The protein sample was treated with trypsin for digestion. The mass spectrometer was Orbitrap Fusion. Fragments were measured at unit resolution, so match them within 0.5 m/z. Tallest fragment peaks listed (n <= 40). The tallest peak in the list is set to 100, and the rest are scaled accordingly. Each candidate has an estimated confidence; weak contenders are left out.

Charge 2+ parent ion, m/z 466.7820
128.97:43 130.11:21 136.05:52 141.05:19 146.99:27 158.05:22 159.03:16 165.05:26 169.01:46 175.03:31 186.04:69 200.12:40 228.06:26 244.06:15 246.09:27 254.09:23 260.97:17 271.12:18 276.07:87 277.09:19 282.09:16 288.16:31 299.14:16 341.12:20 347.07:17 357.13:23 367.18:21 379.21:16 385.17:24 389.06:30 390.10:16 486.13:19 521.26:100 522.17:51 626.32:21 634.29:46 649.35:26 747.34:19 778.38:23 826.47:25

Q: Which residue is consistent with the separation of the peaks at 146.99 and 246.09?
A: The gap comes to 99.10. The residue that fits is valine (V), residue mass 99.07.

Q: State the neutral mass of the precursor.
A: Taking the proton mass 1.00728 off the m/z and then multiplying by 2 gives 931.549 Da.

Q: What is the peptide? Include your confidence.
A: ANLIFQVK
Confidence: 99%

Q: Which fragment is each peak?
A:
* 521.26 = y4
* 186.04 = b2
* 169.01 = b2-NH3
* 634.29 = y5
* 128.97 = y1-H2O
* 146.99 = y1
* 246.09 = y2
* 228.06 = y2-H2O
* 357.13 = y3-NH3
* 158.05 = a2
* 747.34 = y6
* 271.12 = a3
* 282.09 = b3-NH3
* 299.14 = b3

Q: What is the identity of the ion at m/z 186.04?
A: The peak at m/z 186.04 comes from b2, that is, the first 2 residues (AN), charge 1+.